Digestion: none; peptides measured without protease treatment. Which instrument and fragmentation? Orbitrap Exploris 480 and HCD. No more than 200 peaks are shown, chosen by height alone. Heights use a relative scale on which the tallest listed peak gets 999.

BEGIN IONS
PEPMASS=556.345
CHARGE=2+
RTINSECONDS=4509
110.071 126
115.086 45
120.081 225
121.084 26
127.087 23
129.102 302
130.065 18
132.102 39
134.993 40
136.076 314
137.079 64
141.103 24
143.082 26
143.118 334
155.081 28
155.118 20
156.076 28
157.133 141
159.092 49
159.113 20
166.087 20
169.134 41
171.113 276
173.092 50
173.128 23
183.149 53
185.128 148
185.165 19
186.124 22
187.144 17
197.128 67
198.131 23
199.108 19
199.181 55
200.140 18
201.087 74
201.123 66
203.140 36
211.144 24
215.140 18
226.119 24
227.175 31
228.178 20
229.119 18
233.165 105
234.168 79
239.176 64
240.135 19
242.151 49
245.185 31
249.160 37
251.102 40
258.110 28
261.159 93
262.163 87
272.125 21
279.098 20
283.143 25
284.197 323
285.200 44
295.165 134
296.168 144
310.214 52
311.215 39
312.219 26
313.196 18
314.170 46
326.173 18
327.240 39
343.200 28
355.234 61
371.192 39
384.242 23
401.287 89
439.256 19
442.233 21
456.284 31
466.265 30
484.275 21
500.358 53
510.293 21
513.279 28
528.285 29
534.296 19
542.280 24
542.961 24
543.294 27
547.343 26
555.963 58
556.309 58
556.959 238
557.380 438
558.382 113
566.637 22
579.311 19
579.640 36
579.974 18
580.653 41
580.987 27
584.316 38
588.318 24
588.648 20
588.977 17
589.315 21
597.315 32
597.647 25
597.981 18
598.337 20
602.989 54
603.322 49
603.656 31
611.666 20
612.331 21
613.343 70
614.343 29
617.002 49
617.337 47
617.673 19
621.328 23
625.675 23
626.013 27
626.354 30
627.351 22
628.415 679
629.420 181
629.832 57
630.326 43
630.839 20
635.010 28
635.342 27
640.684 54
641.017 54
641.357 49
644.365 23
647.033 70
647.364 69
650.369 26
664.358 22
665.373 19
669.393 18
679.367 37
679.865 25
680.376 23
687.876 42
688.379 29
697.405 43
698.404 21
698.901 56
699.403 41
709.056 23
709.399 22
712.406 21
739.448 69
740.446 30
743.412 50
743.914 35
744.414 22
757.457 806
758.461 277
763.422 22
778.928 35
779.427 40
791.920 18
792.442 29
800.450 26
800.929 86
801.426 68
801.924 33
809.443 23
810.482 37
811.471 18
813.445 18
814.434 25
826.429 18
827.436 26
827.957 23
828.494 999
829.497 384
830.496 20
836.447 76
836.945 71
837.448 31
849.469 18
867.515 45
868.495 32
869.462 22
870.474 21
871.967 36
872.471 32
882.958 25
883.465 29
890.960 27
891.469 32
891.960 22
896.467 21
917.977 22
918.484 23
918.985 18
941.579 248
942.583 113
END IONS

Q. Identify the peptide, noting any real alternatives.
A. GLLAEAGVRLL
Confidence in the match: near certain

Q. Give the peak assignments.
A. {"132.102": "y1", "143.118": "a2", "157.133": "LA-CO internal", "171.113": "b2", "173.092": "AE-CO internal", "185.128": "LA internal", "201.087": "AE internal", "227.175": "y2-H2O", "245.185": "y2", "258.110": "EAG internal", "272.125": "AEA internal", "284.197": "b3", "285.200": "b3 isotope", "313.196": "GVR internal", "314.170": "LAE internal", "327.240": "a4", "355.234": "b4", "401.287": "y3", "456.284": "a5", "466.265": "b5-H2O", "484.275": "b5", "500.358": "y4", "547.343": "precursor-H2O 2+", "612.331": "b7", "628.415": "y6", "629.420": "y6 isotope", "739.448": "y7-H2O", "740.446": "y7-H2O isotope", "757.457": "y7", "758.461": "y7 isotope", "810.482": "y8-H2O", "811.471": "y8-NH3", "828.494": "y8", "829.497": "y8 isotope", "830.496": "y8 2nd isotope", "941.579": "y9", "942.583": "y9 isotope"}

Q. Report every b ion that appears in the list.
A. b2, b3, b4, b5 and b7.

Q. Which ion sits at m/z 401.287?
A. The peak at m/z 401.287 is the ion y3, which here means the last 3 residues (RLL), charge 1+.